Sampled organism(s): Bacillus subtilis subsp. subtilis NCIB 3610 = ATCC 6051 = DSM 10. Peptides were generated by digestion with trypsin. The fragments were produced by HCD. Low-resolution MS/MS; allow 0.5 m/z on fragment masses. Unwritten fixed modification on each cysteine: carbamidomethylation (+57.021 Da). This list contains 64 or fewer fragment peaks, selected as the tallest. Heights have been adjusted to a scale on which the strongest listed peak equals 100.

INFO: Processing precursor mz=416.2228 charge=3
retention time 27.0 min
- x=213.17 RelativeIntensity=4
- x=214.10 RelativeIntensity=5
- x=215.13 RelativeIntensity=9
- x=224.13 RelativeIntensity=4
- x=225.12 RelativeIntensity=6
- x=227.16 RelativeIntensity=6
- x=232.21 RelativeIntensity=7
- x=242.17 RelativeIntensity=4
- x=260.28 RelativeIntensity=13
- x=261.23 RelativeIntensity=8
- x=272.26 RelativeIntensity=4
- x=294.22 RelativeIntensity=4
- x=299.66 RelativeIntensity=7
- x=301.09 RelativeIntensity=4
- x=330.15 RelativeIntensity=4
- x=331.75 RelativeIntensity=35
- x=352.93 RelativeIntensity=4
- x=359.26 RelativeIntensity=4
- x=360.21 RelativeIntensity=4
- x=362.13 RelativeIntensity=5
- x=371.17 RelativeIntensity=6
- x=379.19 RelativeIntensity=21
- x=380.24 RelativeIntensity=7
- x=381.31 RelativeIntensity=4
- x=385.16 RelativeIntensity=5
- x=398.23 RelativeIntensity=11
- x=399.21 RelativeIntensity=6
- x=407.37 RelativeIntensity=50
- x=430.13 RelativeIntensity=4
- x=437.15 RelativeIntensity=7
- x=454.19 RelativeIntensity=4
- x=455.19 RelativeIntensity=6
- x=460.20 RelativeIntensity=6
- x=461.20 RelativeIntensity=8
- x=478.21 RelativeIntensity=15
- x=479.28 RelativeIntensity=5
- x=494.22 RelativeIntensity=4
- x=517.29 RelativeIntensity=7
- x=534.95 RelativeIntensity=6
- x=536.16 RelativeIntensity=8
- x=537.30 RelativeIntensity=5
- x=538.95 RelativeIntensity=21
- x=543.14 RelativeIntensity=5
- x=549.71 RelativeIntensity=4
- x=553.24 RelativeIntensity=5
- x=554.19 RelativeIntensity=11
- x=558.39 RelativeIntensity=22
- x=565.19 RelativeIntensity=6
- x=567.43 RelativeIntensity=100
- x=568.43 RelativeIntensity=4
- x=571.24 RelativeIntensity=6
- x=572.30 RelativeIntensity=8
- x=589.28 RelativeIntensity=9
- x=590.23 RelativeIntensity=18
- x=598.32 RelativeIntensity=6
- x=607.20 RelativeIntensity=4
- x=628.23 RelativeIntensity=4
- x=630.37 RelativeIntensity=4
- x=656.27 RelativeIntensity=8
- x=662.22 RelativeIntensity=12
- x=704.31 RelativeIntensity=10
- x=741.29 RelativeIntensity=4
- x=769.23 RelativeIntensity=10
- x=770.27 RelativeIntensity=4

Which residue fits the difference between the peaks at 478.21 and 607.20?
The residue mass of glutamate (E) is 129.04, which matches the gap of 128.99.

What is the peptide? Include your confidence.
{"LGSREPEVFGR": "secure"}

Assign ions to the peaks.
567.43 → y10 2+
558.39 → y10-H2O 2+
538.95 → y9 2+
379.19 → y3
590.23 → y5-NH3
478.21 → y4
769.23 → b7
704.31 → y6
589.28 → y5-H2O
215.13 → y2-NH3
461.20 → y4-NH3
380.24 → y3 13C
460.20 → y4-H2O
214.10 → y2-H2O
385.16 → b7 2+
479.28 → y4 13C
362.13 → y3-NH3
770.27 → b7 13C
607.20 → y5